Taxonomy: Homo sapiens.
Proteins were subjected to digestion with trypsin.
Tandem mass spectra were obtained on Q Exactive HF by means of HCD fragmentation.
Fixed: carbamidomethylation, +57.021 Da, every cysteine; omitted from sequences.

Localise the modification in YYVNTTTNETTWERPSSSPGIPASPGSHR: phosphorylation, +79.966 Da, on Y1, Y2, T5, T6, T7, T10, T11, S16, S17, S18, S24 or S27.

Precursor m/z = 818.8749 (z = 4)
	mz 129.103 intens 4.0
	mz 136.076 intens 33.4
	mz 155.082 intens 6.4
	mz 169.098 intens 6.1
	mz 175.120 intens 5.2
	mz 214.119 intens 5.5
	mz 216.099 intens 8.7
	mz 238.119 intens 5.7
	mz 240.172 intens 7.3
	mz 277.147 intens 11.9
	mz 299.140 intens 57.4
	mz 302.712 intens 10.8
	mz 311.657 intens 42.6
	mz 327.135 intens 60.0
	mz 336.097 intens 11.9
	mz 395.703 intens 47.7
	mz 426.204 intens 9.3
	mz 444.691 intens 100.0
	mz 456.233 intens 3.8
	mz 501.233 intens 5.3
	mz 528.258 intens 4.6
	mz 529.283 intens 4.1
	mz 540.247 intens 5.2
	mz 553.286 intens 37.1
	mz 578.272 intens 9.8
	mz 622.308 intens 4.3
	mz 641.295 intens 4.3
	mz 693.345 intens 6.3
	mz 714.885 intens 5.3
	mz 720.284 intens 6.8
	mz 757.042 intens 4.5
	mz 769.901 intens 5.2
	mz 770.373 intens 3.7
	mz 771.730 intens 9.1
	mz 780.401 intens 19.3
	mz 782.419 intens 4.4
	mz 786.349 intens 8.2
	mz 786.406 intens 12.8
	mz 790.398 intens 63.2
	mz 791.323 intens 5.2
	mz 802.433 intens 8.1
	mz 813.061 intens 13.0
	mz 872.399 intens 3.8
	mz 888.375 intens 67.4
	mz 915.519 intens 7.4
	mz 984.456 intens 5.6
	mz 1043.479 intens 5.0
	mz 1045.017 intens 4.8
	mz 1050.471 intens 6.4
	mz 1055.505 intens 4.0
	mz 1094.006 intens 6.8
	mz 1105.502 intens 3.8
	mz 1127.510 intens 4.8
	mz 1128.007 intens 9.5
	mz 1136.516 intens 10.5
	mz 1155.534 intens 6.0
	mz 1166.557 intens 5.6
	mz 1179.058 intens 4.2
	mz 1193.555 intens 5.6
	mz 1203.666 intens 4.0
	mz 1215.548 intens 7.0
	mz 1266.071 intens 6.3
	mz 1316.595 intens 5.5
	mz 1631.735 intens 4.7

The modification is located at S24, i.e. YYVNTTTNETTWERPSSSPGIPAS(+79.97)PGSHR. A modification at S24 accounts for y5(2+) at 277.147, y4 at 456.233 and y5 at 553.286, whereas one at S27 does not. Evidence: y8(2+) at 444.691, y8 at 888.375 and b20(2+) at 1136.516. Fits S24. Does not fit S18. It is S24, and not S17, that fits y8(2+) at 444.691, y8 at 888.375 and b20(2+) at 1136.516.

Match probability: 99%
Peak annotations: y1 (175.12), y4 (456.23), y5 (553.29), y5(2+) (277.15), y6 (720.28), y7 (791.32), y8 (888.38), y8(2+) (444.69), y9(2+) (501.23), y11 (1155.53), y11(2+) (578.27), y19(2+) (1043.48), y20(2+) (1094.01), y22(2+) (1215.55), y23(2+) (1266.07), y24(2+) (1316.60), b2 (327.14), b3 (426.20), b4 (540.25), b5 (641.30), b20(2+) (1136.52), y6-H3PO4 (622.31), y6-H3PO4(2+) (311.66), y7-H3PO4 (693.35), y8-H3PO4 (790.40), y8-H3PO4(2+) (395.70), y11-H3PO4(2+) (529.28), y16-H3PO4(2+) (786.41), y20-H3PO4(2+) (1045.02), y22-H3PO4(2+) (1166.56), b18-H2O(2+) (1050.47), b20-H2O(2+) (1127.51), b20-NH3(2+) (1128.01), a2 (299.14), int PG (155.08), int PA (169.10), int VN (214.12), int NT (216.10), int PAS(+79.97) (336.10), immonium Y (136.08)